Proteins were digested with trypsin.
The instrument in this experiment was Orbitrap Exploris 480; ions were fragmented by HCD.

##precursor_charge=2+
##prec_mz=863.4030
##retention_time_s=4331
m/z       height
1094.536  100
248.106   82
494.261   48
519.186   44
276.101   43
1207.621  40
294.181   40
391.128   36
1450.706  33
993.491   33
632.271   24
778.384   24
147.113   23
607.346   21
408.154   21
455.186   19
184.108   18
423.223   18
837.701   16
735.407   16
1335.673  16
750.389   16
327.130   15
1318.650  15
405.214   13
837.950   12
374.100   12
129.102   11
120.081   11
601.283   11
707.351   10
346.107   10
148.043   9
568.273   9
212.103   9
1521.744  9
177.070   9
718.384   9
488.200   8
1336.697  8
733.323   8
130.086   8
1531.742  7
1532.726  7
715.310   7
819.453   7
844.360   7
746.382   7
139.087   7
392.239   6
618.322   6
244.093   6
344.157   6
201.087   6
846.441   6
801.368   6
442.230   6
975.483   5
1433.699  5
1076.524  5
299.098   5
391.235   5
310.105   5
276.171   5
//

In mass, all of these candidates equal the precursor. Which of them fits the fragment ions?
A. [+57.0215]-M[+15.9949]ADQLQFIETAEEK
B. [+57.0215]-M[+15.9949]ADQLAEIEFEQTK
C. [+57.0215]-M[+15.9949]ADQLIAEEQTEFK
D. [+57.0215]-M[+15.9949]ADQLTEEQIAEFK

D = [+57.0215]-M[+15.9949]ADQLTEEQIAEFK. Count of matched b and y ions: 10 for A, 10 for B, 12 for C and 17 for D.

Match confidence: 90%
Peak assignments:
- y9, 1094.536
- a2, 248.106
- y4, 494.261
- b4, 519.186
- b2, 276.101
- y10, 1207.621
- y2, 294.181
- b3, 391.128
- y12, 1450.706
- y8, 993.491
- b5, 632.271
- y1, 147.113
- y5, 607.346
- b4-CH4SO, 455.186
- y3, 423.223
- y6, 735.407
- y11, 1335.673
- b3-CH4SO, 327.130
- y11-NH3, 1318.650
- y3-H2O, 405.214
- y1-H2O, 129.102
- imm. F, 120.081
- b5-CH4SO, 568.273
- b2-CH4SO, 212.103
- y13, 1521.744
- a1, 177.070
- y6-NH3, 718.384
- int TEEQ, 488.200
- b6, 733.323
- y1-NH3, 130.086
- b6-H2O, 715.310
- int DQ, 244.093
- int AE, 201.087
- y7-H2O, 846.441
- int EQIA, 442.230
- y8-H2O, 975.483
- y9-H2O, 1076.524
- y2-H2O, 276.171